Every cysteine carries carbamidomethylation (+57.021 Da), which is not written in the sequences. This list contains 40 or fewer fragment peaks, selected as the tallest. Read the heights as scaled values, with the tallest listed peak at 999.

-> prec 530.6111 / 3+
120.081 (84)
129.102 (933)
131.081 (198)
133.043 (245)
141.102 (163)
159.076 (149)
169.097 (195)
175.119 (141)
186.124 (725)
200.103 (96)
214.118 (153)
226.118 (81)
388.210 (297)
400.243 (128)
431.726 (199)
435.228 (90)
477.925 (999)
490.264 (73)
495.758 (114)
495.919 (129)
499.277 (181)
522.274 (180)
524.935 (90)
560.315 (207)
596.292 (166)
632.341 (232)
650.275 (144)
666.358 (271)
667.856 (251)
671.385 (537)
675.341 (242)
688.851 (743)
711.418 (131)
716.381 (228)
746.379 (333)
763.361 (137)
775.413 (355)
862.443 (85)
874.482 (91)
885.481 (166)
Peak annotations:
* 175.119 = y1
* 560.315 = y5
* 675.341 = y6
* 746.379 = y7
* 874.482 = y8
* 596.292 = y11(2+)
* 688.851 = y13(2+)
* 214.118 = b2
* 186.124 = a2
* 524.935 = p-NH3(3+)
Putative IDs:
1) NVGKDAMKADGTINR [0.90]
PTMs: none; Formula: C64H112N22O23S; Precursor mass error: +7.7 ppm; Explained intensity: 29%; Neutral mass: 1588.811 Da

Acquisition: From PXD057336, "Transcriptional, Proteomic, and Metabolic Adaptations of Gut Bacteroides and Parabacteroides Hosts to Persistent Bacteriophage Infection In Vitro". The enzyme used for digestion was trypsin. For these measurements the instrument was Orbitrap Exploris 480 and fragmentation was done by HCD.